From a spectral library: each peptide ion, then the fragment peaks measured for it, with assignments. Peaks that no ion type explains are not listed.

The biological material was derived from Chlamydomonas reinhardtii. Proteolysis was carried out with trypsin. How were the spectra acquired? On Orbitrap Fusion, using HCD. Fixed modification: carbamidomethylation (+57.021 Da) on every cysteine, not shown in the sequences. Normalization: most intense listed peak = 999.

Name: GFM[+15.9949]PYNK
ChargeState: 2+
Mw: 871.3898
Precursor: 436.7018
ions:
  - Mz: 120.081
    height: 397
    ion: "immonium F"
  - Mz: 129.102
    height: 284
    ion: "y1-H2O+"
  - Mz: 130.086
    height: 203
    ion: "y1-NH3+"
  - Mz: 136.076
    height: 108
    ion: "immonium Y"
  - Mz: 147.113
    height: 276
    ion: "y1+"
  - Mz: 177.102
    height: 999
    ion: "a2+"
  - Mz: 205.097
    height: 244
    ion: "b2+"
  - Mz: 243.145
    height: 117
    ion: "y2-H2O+"
  - Mz: 261.155
    height: 357
    ion: "y2+"
  - Mz: 375.166
    height: 120
    ion: "internal-PYN"
  - Mz: 424.218
    height: 117
    ion: "y3+"
  - Mz: 521.271
    height: 748
    ion: "y4+"
  - Mz: 604.308
    height: 252
    ion: "y5-CH4SO+"
  - Mz: 668.306
    height: 193
    ion: "y5+"
Confidence: 99%

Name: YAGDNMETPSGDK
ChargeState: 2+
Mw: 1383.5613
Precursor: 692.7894
ions:
  - Mz: 136.076
    height: 873
    ion: "immonium Y"
  - Mz: 207.113
    height: 999
    ion: "a2+"
  - Mz: 235.108
    height: 471
    ion: "b2+"
  - Mz: 292.129
    height: 151
    ion: "b3+"
  - Mz: 319.161
    height: 143
    ion: "y3+"
  - Mz: 357.139
    height: 243
    ion: "internal-PSGD"
  - Mz: 503.245
    height: 795
    ion: "y5+"
  - Mz: 504.171
    height: 162
    ion: "b5-NH3+"
  - Mz: 604.293
    height: 503
    ion: "y6+"
  - Mz: 733.336
    height: 350
    ion: "y7+"
  - Mz: 864.377
    height: 271
    ion: "y8+"
  - Mz: 1150.467
    height: 552
    ion: "y11+"
  - Mz: 1221.508
    height: 172
    ion: "y12+"
Confidence: 99%